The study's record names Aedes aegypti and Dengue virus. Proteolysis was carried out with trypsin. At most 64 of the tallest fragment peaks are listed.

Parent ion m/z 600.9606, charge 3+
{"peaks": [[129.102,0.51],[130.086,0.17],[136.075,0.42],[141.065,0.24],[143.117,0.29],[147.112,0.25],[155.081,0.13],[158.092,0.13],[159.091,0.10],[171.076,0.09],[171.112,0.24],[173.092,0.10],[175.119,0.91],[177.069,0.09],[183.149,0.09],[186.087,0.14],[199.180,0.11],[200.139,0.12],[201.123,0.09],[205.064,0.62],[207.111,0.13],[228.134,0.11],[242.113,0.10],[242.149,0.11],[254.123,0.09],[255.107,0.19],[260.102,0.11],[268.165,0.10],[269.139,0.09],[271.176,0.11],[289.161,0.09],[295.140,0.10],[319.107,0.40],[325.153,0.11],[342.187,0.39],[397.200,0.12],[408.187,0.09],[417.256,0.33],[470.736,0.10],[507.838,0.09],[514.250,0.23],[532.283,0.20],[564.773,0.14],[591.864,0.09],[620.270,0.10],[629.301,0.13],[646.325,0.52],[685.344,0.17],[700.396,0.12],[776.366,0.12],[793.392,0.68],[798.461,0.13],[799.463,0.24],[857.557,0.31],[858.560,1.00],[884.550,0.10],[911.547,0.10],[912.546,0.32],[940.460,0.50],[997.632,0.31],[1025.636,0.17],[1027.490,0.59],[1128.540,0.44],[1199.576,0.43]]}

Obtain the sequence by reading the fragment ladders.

The precursor at m/z 600.9606 with charge 3+ has a neutral mass of 1799.860 Da.

Here is the y series, read from the C-terminus and starting from water plus a proton (19.018):
y1 175.119: +156.101 = R
y2 289.161: +114.042 = N
y3 417.256: +128.095 = K
y4 532.283: +115.027 = D
y5 646.325: +114.042 = N
y6 793.392: +147.067 = F
y7 940.460: +147.068 = F
y8 1027.490: +87.030 = S
y9 1128.540: +101.050 = T
y10 1199.576: +71.036 = A
MH+ - last y ion: 601.29 = unidentified residues

The b-ion series, read from the N-terminus, with a start of 1.007 (one proton):
b2 205.064: +204.057 = possibly G + M(+15.99)
b3 319.107: +114.043 = N

Across the two ladders, b 319.107 to the complement of y 1199.576: 283.19 = unidentified residues

From these steps alone: <gap 204.057>N<gap 283.19>ATSFFNDKNR.

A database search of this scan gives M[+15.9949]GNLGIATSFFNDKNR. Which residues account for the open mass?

The gap of 204.057 is M[+15.9949]G, calculated 204.057.
The gap of 283.19 is LGI, calculated 283.190.
Its calculated mass is 1799.862 Da, and the precursor gives 1799.860.

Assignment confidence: 0.99
Peak labels:
y1	175.119
y2	289.161
y3	417.256
y4	532.283
y5	646.325
y6	793.392
y6^2+	397.200
y7	940.460
y7^2+	470.736
y8	1027.490
y8^2+	514.250
y9	1128.540
y9^2+	564.773
y10	1199.576
y12^2+	685.344
b2	205.064
b3	319.107
y1-17	158.092
y5-17	629.301
y6-17	776.366
b2-64	141.065
b3-64	255.107
a2	177.069
internal-LG-28	143.117
internal-AT-18	155.081
internal-LG	171.112
internal-AT	173.092
internal-NL-28	200.139
internal-NL	228.134
internal-GIA	242.149
internal-FF	295.140